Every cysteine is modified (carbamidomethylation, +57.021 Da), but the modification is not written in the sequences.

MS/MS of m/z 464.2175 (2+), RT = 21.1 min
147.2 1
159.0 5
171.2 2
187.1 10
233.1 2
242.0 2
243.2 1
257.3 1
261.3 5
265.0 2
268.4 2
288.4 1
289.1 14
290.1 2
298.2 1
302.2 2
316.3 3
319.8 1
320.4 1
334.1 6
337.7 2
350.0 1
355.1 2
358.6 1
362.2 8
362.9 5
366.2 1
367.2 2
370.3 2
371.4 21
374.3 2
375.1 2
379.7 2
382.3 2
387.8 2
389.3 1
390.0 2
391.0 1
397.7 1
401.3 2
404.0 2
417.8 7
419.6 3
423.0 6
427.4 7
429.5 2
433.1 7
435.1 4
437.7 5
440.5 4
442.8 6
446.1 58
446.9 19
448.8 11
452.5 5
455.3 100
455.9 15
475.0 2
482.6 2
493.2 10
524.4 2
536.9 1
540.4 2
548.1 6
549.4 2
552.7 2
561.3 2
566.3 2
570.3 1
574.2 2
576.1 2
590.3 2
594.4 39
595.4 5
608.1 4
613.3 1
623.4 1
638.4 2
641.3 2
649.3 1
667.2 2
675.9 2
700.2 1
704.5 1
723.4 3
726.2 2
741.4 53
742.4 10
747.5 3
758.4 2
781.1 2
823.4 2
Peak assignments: 455.3: parent-H2O^2+; 741.4: y6; 594.4: y5; 371.4: y6^2+; 289.1: y5-H2O^2+ or y5-NH3^2+; 742.4: y6 iso1; 187.1: b2; 493.2: y4; 362.2: y3; 334.1: b3; 548.1: b5-H2O; 159.0: a2; 595.4: y5 iso1; 261.3: y2; 435.1: b4; 316.3: b3-H2O; 723.4: y6-H2O; 566.3: b5; 667.2: b6
Ranking: {"DAFTMTNK": 0.99}
Formula: C39H62N10O14S; Mass error: +4.0 ppm; Bond coverage: 5 of 7; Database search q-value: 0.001; Protein match: Hydroxymethylglutaryl-CoA synthase (Tb08.11J15.640, Q57YL2); Position in protein: 340-347; Taxon: Trypanosoma brucei; Precursor neutral mass: 926.420 Da; Order not shown by the fragments: D1-A2, N7-K8

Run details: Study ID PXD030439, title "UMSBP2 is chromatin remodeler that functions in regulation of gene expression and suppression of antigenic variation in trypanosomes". Material from Trypanosoma brucei was analysed. The protein sample was treated with trypsin for digestion. Note that the data were acquired on LTQ Orbitrap with CID fragmentation. The fragment scans are low resolution (about ±0.5 m/z).